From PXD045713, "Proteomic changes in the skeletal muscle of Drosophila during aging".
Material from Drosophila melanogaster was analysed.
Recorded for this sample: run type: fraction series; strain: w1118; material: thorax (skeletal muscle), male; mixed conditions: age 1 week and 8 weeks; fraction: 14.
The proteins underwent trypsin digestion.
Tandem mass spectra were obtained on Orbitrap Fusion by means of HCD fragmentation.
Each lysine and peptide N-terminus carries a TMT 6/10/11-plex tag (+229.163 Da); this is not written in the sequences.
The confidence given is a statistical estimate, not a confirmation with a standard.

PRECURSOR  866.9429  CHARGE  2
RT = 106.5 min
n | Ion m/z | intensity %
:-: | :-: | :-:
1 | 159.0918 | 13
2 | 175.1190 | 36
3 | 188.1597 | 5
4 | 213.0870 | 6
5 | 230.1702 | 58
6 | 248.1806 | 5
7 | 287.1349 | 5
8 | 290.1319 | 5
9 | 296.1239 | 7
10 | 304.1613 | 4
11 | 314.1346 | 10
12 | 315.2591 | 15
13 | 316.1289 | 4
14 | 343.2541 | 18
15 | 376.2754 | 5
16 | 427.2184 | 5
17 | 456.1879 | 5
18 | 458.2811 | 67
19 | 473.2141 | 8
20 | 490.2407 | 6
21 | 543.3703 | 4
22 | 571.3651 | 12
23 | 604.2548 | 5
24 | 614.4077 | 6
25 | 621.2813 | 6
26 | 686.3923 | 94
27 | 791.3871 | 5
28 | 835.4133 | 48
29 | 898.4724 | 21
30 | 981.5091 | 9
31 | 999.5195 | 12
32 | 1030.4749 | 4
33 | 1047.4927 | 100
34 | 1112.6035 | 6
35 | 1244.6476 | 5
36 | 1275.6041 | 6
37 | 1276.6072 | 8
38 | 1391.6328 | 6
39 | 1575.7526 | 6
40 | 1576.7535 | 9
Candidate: LDIDPDTIMWER
How sure: high, 99%
Modified residues: only the fixed ones
Monoisotopic mass: 1731.8705 Da
Bond coverage: 10 of 11
Measured neutral mass: 1731.871 Da
Order not fixed by the main ion series: P5-D6
Ion assignments: 175.1190 -> y1 | 304.1613 -> y2 | 490.2407 -> y3 | 621.2813 -> y4 | 835.4133 -> y6 | 1047.4927 -> y8 | 1275.6041 -> y10 | 343.2541 -> b1 | 458.2811 -> b2 | 571.3651 -> b3 | 686.3923 -> b4 | 898.4724 -> b6 | 999.5195 -> b7 | 1112.6035 -> b8 | 287.1349 -> y2-NH3 | 473.2141 -> y3-NH3 | 604.2548 -> y4-NH3 | 1030.4749 -> y8-NH3 | 981.5091 -> b7-H2O | 315.2591 -> a1 | 543.3703 -> a3 | 213.0870 -> internal-DP | 296.1239 -> internal-PDT-H2O | 314.1346 -> internal-PDT | 316.1289 -> internal-WE | 427.2184 -> internal-PDTI | 159.0918 -> immonium W | 230.1702 -> tag ion | 1276.6072 -> y10 isotope